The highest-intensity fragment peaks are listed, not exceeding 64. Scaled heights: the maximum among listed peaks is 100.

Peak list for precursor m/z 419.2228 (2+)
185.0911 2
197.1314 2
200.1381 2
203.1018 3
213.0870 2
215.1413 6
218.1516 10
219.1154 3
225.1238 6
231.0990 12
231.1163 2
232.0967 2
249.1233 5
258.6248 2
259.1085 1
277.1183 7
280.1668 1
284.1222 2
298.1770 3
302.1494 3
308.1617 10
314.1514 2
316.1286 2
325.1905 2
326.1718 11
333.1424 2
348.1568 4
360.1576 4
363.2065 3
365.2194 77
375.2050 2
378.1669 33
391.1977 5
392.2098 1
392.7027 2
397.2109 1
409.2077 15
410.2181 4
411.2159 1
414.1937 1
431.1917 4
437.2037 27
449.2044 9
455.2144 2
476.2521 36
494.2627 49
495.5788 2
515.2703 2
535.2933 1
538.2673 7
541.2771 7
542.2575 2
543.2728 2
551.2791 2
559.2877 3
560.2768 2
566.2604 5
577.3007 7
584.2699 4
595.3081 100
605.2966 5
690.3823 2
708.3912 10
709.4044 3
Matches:
#1 ELTEFAK, 0.99
Intensity explained: 74%
Backbone bonds with an ion: 5 of 6
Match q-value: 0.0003
Stretches of unproven order: A6-K7
Peaks accounted for: y2 = 218.15, y3 = 365.22, y4 = 494.26, y5 = 595.31, y6 = 708.39, y2-H2O = 200.14, y4-H2O = 476.25, y5-H2O = 577.30, y6-H2O = 690.38, b2-H2O = 225.12, b3-H2O = 326.17, b4-H2O = 455.21, a2 = 215.14, precursor-H2O²⁺ = 410.22, internal TE-CO = 203.10, internal TE-H2O = 213.09, internal FA = 219.12, internal TE = 231.10, internal EF-CO = 249.12, internal EF-H2O = 259.11, internal EF = 277.12, internal EFA = 348.16, internal TEF-H2O = 360.16, internal TEF = 378.17, internal TEFA = 449.20

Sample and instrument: Sample species: Ovis aries. Digestion protease: trypsin. The experiment used timsTOF Pro as its mass spectrometer.